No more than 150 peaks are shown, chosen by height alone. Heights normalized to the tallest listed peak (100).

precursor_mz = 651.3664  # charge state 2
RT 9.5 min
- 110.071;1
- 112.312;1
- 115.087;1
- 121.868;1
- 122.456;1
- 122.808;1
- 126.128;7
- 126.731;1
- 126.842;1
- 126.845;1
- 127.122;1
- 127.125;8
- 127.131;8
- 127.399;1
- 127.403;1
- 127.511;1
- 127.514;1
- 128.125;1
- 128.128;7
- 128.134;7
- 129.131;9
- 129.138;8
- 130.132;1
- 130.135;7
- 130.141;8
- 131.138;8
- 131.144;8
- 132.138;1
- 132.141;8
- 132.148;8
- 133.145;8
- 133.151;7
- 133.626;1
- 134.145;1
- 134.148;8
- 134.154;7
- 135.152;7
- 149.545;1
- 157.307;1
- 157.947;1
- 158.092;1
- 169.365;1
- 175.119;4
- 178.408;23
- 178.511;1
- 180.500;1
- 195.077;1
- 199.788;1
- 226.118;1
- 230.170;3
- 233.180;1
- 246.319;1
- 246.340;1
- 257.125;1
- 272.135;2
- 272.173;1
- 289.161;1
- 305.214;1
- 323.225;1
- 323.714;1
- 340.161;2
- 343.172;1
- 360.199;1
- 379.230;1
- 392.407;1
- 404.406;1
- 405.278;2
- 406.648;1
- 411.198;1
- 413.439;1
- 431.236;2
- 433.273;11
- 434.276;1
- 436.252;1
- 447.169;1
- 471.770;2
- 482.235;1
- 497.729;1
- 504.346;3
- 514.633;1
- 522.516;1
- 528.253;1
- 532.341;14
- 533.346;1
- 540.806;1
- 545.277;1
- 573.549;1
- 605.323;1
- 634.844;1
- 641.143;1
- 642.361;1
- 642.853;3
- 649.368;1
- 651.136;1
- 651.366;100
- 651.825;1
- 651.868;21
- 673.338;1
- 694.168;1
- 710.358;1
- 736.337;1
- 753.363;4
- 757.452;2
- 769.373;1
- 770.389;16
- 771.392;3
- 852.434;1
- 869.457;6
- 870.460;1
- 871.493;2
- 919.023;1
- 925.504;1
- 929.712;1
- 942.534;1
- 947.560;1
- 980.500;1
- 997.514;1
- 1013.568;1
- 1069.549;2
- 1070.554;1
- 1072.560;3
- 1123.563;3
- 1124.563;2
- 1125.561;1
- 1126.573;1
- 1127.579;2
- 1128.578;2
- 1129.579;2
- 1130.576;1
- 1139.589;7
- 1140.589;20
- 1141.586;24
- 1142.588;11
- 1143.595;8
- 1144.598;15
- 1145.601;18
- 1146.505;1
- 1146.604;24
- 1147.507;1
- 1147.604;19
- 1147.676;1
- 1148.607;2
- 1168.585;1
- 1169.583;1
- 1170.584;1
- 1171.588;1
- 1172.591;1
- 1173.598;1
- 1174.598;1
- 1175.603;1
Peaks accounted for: 175.119 -> y1; 289.161 -> y2; 360.199 -> y3; 431.236 -> y4; 545.277 -> y5; 673.338 -> y6; 770.389 -> y7; 869.457 -> y8; 433.273 -> b1; 532.341 -> b2; 757.452 -> b4; 871.493 -> b5; 942.534 -> b6; 1013.568 -> b7; 158.092 -> y1-NH3; 272.135 -> y2-NH3; 343.172 -> y3-NH3; 528.253 -> y5-NH3; 753.363 -> y7-NH3; 852.434 -> y8-NH3; 925.504 -> b6-NH3; 405.278 -> a1; 504.346 -> a2; 642.361 -> p-H2O++; 642.853 -> p-NH3++; 651.366 -> p++; 257.125 -> int(NAA); 340.161 -> int(PQN); 411.198 -> int(PQNA); 482.235 -> int(PQNAA); 305.214 -> whole tag; 126.128 -> reporter ion; 127.122 -> reporter ion; 127.125 -> reporter ion; 127.131 -> reporter ion; 128.125 -> reporter ion; 128.128 -> reporter ion; 128.134 -> reporter ion; 129.131 -> reporter ion; 129.138 -> reporter ion; 130.132 -> reporter ion; 130.135 -> reporter ion; 130.141 -> reporter ion; 131.138 -> reporter ion; 131.144 -> reporter ion; 132.138 -> reporter ion; 132.141 -> reporter ion; 132.148 -> reporter ion; 133.145 -> reporter ion; 133.151 -> reporter ion; 134.145 -> reporter ion; 134.148 -> reporter ion; 134.154 -> reporter ion; 135.152 -> reporter ion; 434.276 -> b1 isotope; 533.346 -> b2 isotope; 651.868 -> p++ isotope; 771.392 -> y7 isotope; 870.460 -> y8 isotope
Assignment: [+304.2071]-QVPQNAANR (prob. 99%)
Molecular formula: C48[13C]7H93N17[15N]2O17; Calculated mass: 1300.7172 Da; Error: +0.8 ppm; Bonds covered: 8 of 8; Protein's organism: Homo sapiens

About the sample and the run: The origin of the sample is Homo sapiens. Sample conditions: strain: HCT116; material: cell lysate; extract: soluble fraction after 48-58 °C heat gradient; multiplexed treatments: water control, O-acetyl-ADP-ribose, ADP-ribose, nicotinamide, NAD, AMP (1 mM each). Protein digestion was performed with trypsin. For these measurements the instrument was Orbitrap Fusion Lumos and fragmentation was done by HCD.